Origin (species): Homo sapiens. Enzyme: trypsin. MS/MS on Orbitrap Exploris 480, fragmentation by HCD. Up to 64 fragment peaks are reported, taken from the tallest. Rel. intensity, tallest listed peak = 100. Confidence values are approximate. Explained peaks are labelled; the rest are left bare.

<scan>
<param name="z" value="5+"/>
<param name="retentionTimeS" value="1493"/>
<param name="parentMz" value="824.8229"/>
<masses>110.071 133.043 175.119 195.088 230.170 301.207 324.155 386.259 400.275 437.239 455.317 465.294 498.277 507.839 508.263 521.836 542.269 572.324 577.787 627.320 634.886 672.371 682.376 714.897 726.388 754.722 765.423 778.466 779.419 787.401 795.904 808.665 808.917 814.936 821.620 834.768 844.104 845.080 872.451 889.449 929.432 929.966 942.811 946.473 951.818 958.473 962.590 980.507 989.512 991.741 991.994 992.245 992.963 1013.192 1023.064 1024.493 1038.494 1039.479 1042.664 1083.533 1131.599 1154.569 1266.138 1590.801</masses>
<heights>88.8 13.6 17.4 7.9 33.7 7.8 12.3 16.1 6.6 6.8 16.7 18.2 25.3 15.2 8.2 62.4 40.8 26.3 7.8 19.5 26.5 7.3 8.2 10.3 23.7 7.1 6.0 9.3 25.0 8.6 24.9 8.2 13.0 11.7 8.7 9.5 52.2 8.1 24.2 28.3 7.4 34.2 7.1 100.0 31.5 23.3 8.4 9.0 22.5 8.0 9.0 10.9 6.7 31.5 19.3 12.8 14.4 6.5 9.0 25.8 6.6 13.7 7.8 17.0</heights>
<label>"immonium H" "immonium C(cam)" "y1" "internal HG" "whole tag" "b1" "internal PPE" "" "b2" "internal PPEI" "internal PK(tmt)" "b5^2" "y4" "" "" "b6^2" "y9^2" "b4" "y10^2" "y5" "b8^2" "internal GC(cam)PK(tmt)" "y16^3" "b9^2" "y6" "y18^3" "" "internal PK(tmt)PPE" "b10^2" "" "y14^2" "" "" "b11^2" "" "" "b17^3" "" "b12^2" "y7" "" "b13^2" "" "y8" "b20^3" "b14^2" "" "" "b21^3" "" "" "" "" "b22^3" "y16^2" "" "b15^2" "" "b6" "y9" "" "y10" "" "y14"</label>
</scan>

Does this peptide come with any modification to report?
Yes. Reportable: a TMT 6/10/11-plex tag on the N-terminus, a TMT 6/10/11-plex tag on K5, carbamidomethylation on C9, carbamidomethylation on C15 and a TMT 6/10/11-plex tag on K17.

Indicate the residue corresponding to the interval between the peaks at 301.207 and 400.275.
The interval measures 99.068 and matches valine (V), residue mass 99.068.

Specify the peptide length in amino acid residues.
Peptide length = 31 residues.

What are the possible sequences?
* (tmt)-AVGDK(tmt)LPEC(cam)EADDGC(cam)PK(tmt)PPEIAHGYVEHSVR (prob. 99%)

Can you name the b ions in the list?
b1, b2, b4, b5, b6, b8, b9, b10, b11, b12, b13, b14, b15, b17, b20, b21 and b22.

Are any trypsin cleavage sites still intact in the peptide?
The chain stayed uncut after K5, which makes 1.

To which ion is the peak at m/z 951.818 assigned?
The peak at m/z 951.818 is the ion b20^3, which here means the first 20 residues (AVGDKLPECEADDGCPKPPE), charge 3+.

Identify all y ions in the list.
y1, y4, y5, y6, y7, y8, y9, y10, y14, y16 and y18.